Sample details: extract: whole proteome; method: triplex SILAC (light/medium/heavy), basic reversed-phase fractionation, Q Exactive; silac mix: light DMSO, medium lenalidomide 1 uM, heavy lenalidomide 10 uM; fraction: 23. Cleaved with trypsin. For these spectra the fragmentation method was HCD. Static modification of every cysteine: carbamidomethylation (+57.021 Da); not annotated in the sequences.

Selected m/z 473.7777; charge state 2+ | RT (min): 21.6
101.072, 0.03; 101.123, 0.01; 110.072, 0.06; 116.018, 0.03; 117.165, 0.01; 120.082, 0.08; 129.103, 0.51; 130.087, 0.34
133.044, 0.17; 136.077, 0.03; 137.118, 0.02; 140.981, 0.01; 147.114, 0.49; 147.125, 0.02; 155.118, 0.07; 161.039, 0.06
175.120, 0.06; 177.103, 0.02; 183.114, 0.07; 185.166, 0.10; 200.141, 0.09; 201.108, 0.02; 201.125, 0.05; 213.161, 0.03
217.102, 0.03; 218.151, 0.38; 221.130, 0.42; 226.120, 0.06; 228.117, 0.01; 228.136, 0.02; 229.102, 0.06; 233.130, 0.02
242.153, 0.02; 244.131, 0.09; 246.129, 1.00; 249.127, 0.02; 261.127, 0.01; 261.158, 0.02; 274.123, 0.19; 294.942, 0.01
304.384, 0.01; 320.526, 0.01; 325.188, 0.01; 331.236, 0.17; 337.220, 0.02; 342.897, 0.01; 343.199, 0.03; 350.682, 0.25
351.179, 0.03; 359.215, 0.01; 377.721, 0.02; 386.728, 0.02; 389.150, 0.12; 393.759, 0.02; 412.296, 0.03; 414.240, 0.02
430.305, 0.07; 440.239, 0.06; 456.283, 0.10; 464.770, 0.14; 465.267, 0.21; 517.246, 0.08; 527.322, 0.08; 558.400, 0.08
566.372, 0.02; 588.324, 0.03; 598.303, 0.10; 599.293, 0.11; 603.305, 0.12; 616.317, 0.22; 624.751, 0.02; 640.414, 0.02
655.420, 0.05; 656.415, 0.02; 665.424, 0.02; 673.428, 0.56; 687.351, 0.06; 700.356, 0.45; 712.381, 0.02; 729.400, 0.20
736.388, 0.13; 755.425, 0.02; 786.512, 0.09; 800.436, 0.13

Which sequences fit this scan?
CIDKVIAK
Confidence: 99%

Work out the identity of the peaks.
y1-H2O 129.103
y1-NH3 130.087
a1 133.044
y1 147.114
VI-CO internal 185.166
y2-H2O 200.141
y2-NH3 201.125
VI internal 213.161
y2 218.151
DK internal 244.131
a2 246.129
b2 274.123
y3 331.236
y6++ 337.220
DKV internal 343.199
b3 389.150
y7++ 393.759
y4-H2O 412.296
y4 430.305
IDKV internal 456.283
parent-H2O++ 464.770
parent-NH3++ 465.267
b4 517.246
y5 558.400
a5 588.324
b5-H2O 598.303
b5-NH3 599.293
b5 616.317
y6-H2O 655.420
y6 673.428
b6 729.400
y7 786.512
b7 800.436

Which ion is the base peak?
Ion: a2. m/z: 246.129. Corresponds to the first 2 residues (CI), charge 1+, minus CO.

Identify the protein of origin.
Protein kinase C theta type (PRKCQ, Q04759), residues 201 to 208.

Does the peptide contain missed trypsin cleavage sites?
Count: 1. Location: after K4.